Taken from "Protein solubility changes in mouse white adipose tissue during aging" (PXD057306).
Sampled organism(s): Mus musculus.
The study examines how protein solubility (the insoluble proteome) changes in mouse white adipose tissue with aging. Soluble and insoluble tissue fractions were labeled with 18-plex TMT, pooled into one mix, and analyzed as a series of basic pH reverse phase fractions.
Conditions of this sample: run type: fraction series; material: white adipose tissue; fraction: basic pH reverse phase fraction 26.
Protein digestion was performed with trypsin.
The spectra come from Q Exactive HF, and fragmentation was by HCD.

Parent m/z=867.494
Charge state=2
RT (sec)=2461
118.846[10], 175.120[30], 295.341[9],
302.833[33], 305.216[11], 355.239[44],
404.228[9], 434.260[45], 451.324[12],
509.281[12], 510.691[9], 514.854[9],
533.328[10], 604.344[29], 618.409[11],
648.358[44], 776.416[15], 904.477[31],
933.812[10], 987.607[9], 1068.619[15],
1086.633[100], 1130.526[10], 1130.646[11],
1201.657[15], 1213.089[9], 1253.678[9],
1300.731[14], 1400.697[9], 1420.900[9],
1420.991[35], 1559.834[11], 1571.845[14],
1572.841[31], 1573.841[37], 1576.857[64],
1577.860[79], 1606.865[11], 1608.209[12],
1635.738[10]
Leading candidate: [+304.2071]-EVDQQLLSIQTR 99%
Theoretical neutral mass: 1732.9644 Da
Bonds covered: 8 of 11
Protein: Tubulin beta-1 chain (Tubb1, A2AQ07)
Protein's organism: Mus musculus
Order taken from the database: S8-I9, Q10-T11
Marked peaks: 1086.63 -> y9 | 434.26 -> b1 | 355.24 -> internal QLL | 648.36 -> b3 | 904.48 -> b5 | 175.12 -> y1 | 604.34 -> y5 | 1068.62 -> y9-H2O | 776.42 -> b4 | 1201.66 -> y10 | 1300.73 -> y11 | 1130.65 -> b7 | 305.22 -> cleaved tag | 533.33 -> b2 | 404.23 -> y3